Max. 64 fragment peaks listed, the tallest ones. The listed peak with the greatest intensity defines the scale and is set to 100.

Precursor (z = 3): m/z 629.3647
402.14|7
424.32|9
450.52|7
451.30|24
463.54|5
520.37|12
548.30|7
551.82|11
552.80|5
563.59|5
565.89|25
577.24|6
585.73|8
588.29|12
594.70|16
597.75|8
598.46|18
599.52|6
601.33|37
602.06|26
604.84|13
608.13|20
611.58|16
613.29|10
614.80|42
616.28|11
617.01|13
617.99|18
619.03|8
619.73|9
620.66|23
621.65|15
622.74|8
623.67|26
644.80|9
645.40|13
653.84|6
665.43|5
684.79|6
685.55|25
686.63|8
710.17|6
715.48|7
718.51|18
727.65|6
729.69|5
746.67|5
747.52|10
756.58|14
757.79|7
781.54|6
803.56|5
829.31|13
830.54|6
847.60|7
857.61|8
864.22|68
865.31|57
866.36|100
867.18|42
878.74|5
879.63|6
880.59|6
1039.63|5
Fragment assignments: 451.30 [y1+ +K(tmtpro)]; 598.46 [y2+ +F]; 685.55 [y3+ +S]; 756.58 [y4+ +A]; 1039.63 [y6+ +PW]; 520.37 [y6++]; 620.66 [y8++ +VT]; 746.67 [b4+]; 847.60 [b5+ +T]; 424.32 [b5++]; 565.89 [b7++ +PW]; 601.33 [b8++ +A]; 644.80 [b9++ +S]; 718.51 [b10++ or a4+]; 623.67 [precursor-H2O+++]; 599.52 [y2+ 13C]; 686.63 [y3+ 13C]
Peptide: (tmtpro)-REGVTPWASFK(tmtpro)
Estimated probability: 0.99
Runners-up: none
Formula: C75[13C]14H138N18[15N]4O22; Calculated monoisotopic mass: 1885.0707 Da; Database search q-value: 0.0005; Source protein: A-kinase anchor protein 12 (AKAP12, Q02952); Residues: 604-614; Taxon: Homo sapiens; Stretches of unproven order: R1-G3, P6-W7

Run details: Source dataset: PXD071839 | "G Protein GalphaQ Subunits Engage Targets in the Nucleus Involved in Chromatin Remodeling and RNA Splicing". Species: Homo sapiens. The sample: strain: HEK293A; material: cells; extract: streptavidin pulldown of biotinylated proteins; multiplexed conditions: Galphaq(Q209L)-TurboID, Galphaq(wild type)-TurboID, TurboID-CaaX control. The digest was prepared with trypsin. For these measurements the instrument was Orbitrap Fusion and fragmentation was done by CID. Fragments were measured at unit resolution, so match them within 0.5 m/z.